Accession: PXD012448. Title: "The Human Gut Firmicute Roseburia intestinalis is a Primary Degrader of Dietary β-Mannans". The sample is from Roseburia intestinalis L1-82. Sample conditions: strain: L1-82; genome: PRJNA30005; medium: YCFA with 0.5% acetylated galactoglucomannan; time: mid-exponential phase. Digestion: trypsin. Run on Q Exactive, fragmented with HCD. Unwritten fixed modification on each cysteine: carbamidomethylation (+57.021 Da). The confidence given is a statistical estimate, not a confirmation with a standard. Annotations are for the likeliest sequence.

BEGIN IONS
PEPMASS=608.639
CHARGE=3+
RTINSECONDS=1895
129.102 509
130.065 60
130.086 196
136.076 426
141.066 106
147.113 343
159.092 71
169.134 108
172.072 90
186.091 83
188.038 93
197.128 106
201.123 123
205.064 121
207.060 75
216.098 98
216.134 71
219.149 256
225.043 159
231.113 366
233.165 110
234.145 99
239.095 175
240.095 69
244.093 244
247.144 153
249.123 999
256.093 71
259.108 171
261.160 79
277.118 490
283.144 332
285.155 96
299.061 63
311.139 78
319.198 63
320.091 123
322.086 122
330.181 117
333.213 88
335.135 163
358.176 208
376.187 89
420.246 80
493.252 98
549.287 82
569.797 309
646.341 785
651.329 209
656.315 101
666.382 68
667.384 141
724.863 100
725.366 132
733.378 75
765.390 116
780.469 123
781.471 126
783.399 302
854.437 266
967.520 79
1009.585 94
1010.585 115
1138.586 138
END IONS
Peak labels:
- 129.10: y1-H2O
- 130.09: y1-NH3
- 136.08: imm. Y
- 147.11: y1
- 172.07: internal GN
- 219.15: internal FV-CO
- 247.14: internal FV
- 249.12: a2
- 259.11: b2-H2O
- 277.12: b2
- 283.14: internal FY-CO
- 285.16: internal GNL
- 311.14: internal FY
- 333.21: y3
- 335.14: internal YGN
- 358.18: b3-H2O
- 376.19: b3
- 549.29: y5
- 569.80: y11^2+
- 646.34: y6
- 651.33: y12^2+
- 724.86: y13^2+
- 725.37: y13^2+ iso1
- 765.39: y7-H2O
- 783.40: y7
- 854.44: y8
- 967.52: y9
- 1138.59: y11
Sequence: EFVFYGNLAHPSESVK - high, 98%
Mods: none | Elemental formula: C85H122N20O25 | Calculated monoisotopic mass: 1822.8890 Da | Matched intensity: 64% | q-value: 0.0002 | Protein match: Bacterial stress protein (yceD_2, C7G892) | Residues: 60-75 | Organism: Roseburia intestinalis | Observed mass: 1822.895 Da